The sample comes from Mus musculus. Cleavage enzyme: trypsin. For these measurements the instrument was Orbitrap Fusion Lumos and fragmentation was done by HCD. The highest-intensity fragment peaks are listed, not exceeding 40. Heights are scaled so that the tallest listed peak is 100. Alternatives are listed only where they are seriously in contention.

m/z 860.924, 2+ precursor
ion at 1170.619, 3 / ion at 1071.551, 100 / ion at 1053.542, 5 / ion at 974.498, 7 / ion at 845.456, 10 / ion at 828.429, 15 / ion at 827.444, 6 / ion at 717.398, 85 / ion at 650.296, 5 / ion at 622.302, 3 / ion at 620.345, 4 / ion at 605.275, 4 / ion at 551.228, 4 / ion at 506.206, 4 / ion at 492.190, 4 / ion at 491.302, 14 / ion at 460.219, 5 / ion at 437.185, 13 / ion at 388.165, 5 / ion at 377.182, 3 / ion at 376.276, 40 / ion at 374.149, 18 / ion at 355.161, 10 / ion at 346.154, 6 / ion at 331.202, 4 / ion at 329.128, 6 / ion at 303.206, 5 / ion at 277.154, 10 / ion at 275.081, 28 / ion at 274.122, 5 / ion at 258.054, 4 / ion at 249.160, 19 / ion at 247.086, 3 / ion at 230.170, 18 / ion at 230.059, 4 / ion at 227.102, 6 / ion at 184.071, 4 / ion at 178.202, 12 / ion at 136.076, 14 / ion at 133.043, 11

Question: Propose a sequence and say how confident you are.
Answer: YLC(cam)NVPEQPEDK(tmt)
Estimated confidence: 99%
Alternative assignments: none close

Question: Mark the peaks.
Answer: 1071.55 y7, 717.40 y4, 376.28 y1, 275.08 int C(cam)N, 249.16 a2, 230.17 tag ion, 374.15 int C(cam)NV, 828.43 y5-NH3, 136.08 imm. Y, 491.30 y2, 437.19 b3, 133.04 imm. C(cam), 355.16 int PEQ, 277.15 b2, 845.46 y5, 974.50 y6, 227.10 int PE, 827.44 y5-H2O, 650.30 b5, 1053.54 y7-H2O, 388.17 int LC(cam)N, 274.12 int LC(cam), 551.23 b4, 620.35 y3, 247.09 int C(cam)N-CO, 1170.62 y8, 622.30 a5

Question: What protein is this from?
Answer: Long-chain fatty acid transport protein 5 (Slc27a5, Q4LDG0), residues 387 to 398.

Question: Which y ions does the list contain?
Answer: y1, y2, y3, y4, y5, y6, y7 and y8.